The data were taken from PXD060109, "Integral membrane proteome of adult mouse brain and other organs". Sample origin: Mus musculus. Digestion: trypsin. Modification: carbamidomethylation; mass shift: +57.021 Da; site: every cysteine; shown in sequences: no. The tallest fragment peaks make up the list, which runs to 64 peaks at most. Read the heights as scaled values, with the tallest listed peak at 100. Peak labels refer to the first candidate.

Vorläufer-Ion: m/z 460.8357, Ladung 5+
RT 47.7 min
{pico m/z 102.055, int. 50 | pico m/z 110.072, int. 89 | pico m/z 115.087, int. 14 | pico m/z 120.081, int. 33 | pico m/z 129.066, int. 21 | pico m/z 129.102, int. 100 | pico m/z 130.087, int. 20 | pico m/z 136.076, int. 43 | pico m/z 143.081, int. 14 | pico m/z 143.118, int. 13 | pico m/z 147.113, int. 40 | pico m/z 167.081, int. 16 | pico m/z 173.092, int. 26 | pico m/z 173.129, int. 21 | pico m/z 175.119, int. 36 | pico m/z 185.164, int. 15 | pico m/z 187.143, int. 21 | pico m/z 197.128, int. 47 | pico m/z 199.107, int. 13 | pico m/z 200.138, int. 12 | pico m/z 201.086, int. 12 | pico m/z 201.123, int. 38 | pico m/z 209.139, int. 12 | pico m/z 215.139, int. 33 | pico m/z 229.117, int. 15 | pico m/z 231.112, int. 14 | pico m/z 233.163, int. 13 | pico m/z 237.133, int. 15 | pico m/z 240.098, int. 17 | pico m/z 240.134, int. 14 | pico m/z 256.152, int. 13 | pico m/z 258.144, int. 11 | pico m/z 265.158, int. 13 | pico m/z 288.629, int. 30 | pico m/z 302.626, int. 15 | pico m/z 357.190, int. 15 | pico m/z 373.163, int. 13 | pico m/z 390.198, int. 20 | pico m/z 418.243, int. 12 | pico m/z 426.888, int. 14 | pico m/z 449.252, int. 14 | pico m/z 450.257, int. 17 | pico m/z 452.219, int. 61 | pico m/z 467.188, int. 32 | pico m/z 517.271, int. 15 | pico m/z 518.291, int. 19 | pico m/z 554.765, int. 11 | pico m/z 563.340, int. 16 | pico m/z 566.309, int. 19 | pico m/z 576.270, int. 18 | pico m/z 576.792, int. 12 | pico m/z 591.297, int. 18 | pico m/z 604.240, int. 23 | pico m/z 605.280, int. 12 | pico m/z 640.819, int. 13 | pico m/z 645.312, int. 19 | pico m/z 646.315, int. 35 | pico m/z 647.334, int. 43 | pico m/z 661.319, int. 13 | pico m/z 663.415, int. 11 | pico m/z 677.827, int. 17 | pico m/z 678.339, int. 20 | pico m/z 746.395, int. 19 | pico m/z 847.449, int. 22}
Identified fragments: 147.113: y1 +K; 390.198: y3 +NE; 518.291: y4 +K; 647.334: y5 +E; 746.395: y6 +V; 847.449: y7 +T; 566.309: y15^3+; 237.133: b2 +HV; 467.188: b4 +DD; 604.240: b5 +H; 302.626: b5^2+; 677.827: b12^2+; 452.219: b12^3+; 129.102: y1-18; 130.087: y1-17; 258.144: y2-18; 209.139: a2; 102.055: imm. E; 110.072: imm. H
Candidate: HVDDHPPKAVEEVTVEKNEK
Reliability: firm, 99%
Mods: none
Molecular formula: C99H158N28O35
Calculated mass: 2299.1444 Da
Share of listed intensity explained: 42%
Bonds covered: 10 of 19
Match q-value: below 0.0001
From protein: Tight junction protein 1 (Tjp1, P39447)
Protein positions: 358-377
Organism: Mus musculus
Precursor neutral mass: 2299.142 Da
Order not fixed by the main ion series: H1-V2, P6-E12, N18-E19